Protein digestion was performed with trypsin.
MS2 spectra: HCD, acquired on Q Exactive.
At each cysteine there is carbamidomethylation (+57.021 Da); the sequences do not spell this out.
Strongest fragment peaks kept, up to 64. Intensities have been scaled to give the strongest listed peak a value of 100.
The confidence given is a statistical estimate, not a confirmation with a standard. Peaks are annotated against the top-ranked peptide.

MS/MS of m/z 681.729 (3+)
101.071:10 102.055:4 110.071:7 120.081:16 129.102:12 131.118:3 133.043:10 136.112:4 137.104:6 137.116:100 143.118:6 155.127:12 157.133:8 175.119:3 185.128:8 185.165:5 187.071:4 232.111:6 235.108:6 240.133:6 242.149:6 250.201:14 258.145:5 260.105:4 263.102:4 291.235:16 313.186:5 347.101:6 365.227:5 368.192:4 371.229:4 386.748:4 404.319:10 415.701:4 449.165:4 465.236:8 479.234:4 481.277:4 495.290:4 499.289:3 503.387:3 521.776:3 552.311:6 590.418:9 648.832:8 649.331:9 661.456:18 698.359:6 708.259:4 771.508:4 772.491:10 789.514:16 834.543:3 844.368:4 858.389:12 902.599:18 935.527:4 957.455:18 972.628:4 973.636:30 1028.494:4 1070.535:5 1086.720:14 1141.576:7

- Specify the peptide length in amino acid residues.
  Residues: 18.

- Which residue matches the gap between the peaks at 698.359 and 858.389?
  A residue mass of 160.031, that of cysteine (C) with carbamidomethylation, matches the observed gap of 160.030.

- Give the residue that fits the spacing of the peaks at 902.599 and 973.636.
  A difference of 71.037 is observed; it matches alanine (A), residue mass 71.037.

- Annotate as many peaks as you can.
  101.071 [Q immonium], 102.055 [E immonium], 120.081 [F immonium], 133.043 [C(cam) immonium], 137.116 [y1-H2O], 155.127 [y1], 157.133 [internal-IA-CO], 185.128 [internal-IA], 187.071 [internal-GE], 232.111 [internal-CV-CO], 235.108 [internal-DF-CO], 240.133 [internal-ASV-H2O], 242.149 [internal-LQ], 250.201 [b2], 258.145 [internal-ASV], 260.105 [internal-CV], 263.102 [internal-DF], 291.235 [y2], 313.186 [internal-ALQ], 347.101 [internal-GEC], 365.227 [b3], 371.229 [internal-ASVI], 386.748 [y7-NH3++], 404.319 [y3], 449.165 [internal-DFGE], 479.234 [b8++], 503.387 [y4], 590.418 [y5], 661.456 [y6], 698.359 [b6], 771.508 [y7-H2O], 772.491 [y7-NH3], 789.514 [y7], 858.389 [b7], 902.599 [y8], 957.455 [b8], 973.636 [y9], 1070.535 [b9], 1086.720 [y10], 1141.576 [b10]

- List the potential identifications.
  {"LK(+8.01)DFGECVIALQASVIK(+8.01)K(+8.01)": "99%"}